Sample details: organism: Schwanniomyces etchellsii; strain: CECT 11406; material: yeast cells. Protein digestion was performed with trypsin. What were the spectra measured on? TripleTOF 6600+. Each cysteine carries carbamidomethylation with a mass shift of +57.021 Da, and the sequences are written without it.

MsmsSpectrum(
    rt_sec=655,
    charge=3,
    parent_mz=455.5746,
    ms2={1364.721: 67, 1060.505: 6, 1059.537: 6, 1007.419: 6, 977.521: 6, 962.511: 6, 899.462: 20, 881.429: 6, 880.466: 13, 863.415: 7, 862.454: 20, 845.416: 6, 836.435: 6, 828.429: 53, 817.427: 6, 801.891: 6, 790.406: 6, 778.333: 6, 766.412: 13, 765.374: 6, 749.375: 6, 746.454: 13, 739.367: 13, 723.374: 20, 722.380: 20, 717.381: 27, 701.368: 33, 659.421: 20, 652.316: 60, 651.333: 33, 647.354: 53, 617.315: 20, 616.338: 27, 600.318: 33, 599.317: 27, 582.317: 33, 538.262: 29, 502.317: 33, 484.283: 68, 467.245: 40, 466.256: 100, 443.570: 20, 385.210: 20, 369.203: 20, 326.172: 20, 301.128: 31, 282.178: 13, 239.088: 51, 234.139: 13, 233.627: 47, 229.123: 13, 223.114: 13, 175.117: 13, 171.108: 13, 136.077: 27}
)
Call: YHVTVIDAPGHR
Chance of being right: 99%
Other possibilities: none in contention
Modified residues: none; Precursor error: +1.7 ppm; Share of listed intensity explained: 31%; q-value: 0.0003; Neutral mass: 1363.702 Da
Assigned peaks:
136.077  imm Y
175.117  y1
233.627  y4++
301.128  b2
369.203  y3
466.256  y4
600.318  b5
652.316  y6
828.429  b7
899.462  b8